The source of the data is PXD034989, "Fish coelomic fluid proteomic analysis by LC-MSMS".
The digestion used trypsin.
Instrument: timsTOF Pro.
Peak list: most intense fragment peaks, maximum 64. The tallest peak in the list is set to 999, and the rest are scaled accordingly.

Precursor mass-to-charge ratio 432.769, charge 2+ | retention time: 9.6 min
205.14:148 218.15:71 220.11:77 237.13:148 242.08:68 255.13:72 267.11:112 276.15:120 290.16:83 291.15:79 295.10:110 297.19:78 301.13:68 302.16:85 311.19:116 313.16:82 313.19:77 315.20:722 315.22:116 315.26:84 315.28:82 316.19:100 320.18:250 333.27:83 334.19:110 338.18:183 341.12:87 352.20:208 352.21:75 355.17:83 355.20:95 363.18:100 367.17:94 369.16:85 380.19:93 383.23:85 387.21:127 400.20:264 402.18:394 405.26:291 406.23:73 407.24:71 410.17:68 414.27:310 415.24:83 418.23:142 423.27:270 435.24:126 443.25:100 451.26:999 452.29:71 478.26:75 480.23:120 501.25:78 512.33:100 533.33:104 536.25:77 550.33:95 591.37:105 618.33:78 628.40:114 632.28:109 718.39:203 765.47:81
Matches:
1. VHTIVPAK, very strong, 99%
PTMs: none; Elemental formula: C40H69N11O10; Explained intensity: 37%; Backbone bonds with an ion: 6 of 7; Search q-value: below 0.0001
Labelled peaks:
- y2, 218.15
- b2, 237.13
- y3, 315.20
- int HTI-H2O, 334.19
- b3, 338.18
- int HTI, 352.20
- y7^2, 383.23
- y4, 414.27
- a4, 423.27
- b4, 451.26
- b5, 550.33
- y6, 628.40
- y7, 765.47